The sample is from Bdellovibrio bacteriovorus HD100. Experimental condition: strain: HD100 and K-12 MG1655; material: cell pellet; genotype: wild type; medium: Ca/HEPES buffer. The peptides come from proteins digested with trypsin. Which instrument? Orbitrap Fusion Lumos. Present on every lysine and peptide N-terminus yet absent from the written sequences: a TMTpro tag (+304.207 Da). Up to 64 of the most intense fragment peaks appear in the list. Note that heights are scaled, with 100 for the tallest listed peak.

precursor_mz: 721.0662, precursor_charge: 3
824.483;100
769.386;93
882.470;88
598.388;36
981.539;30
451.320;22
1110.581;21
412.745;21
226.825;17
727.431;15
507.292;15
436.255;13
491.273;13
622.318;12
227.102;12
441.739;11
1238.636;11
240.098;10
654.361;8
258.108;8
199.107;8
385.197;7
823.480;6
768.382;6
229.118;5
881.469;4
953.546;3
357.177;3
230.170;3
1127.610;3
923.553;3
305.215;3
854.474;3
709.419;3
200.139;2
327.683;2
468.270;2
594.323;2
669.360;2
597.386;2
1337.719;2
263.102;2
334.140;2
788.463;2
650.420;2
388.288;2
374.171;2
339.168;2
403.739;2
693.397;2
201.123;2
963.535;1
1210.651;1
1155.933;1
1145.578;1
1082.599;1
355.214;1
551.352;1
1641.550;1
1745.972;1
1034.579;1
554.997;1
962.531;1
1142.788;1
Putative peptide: MAFDLVEQVPEFK
Reliability: confident
Formula: C88[13C]14H159N17[15N]4O27S; Calculated monoisotopic mass: 2160.1786 Da; Error: -0.8 ppm; Matched intensity: 83%; Backbone bonds with an ion: 12 of 12; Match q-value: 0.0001; Taxon: Bdellovibrio bacteriovorus; Measured neutral mass: 2160.177 Da; Residues whose order the peaks leave open: none
Peak labels:
824.483;100 [y4]
769.386;93 [b4]
882.470;88 [b5]
598.388;36 [y2]
981.539;30 [b6]
451.320;22 [y1]
1110.581;21 [b7]
412.745;21 [y4²⁺]
226.825;17 [unknown]
727.431;15 [y3]
507.292;15 [b2]
436.255;13 [b1]
491.273;13 [unknown]
622.318;12 [unknown]
227.102;12 [internal-PE]
441.739;11 [unknown]
1238.636;11 [b8]
240.098;10 [internal-EQ-H2O]
654.361;8 [b3]
258.108;8 [internal-EQ]
199.107;8 [internal-PE-CO]
385.197;7 [unknown]
823.480;6 [unknown]
768.382;6 [unknown]
229.118;5 [internal-DL]
881.469;4 [unknown]
953.546;3 [a6]
357.177;3 [internal-VEQ]
230.170;3 [unknown]
1127.610;3 [unknown]
923.553;3 [y5]
305.215;3 [whole tag]
854.474;3 [y12-H2O²⁺]
709.419;3 [y3-H2O]
200.139;2 [unknown]
327.683;2 [unknown]
468.270;2 [unknown]
594.323;2 [unknown]
669.360;2 [unknown]
597.386;2 [unknown]
1337.719;2 [b9]
263.102;2 [internal-FD]
334.140;2 [internal-AFD]
788.463;2 [unknown]
650.420;2 [unknown]
388.288;2 [unknown]
374.171;2 [internal-PEF]
339.168;2 [internal-VEQ-H2O]
403.739;2 [y4-H2O²⁺]
693.397;2 [unknown]
201.123;2 [internal-DL-CO]
963.535;1 [b6-H2O]
1210.651;1 [a8]
1155.933;1 [unknown]
1145.578;1 [unknown]
1082.599;1 [unknown]
355.214;1 [y3-H2O²⁺]
551.352;1 [unknown]
1641.550;1 [unknown]
1745.972;1 [unknown]
1034.579;1 [y6-NH3]
554.997;1 [unknown]
962.531;1 [unknown]
1142.788;1 [unknown]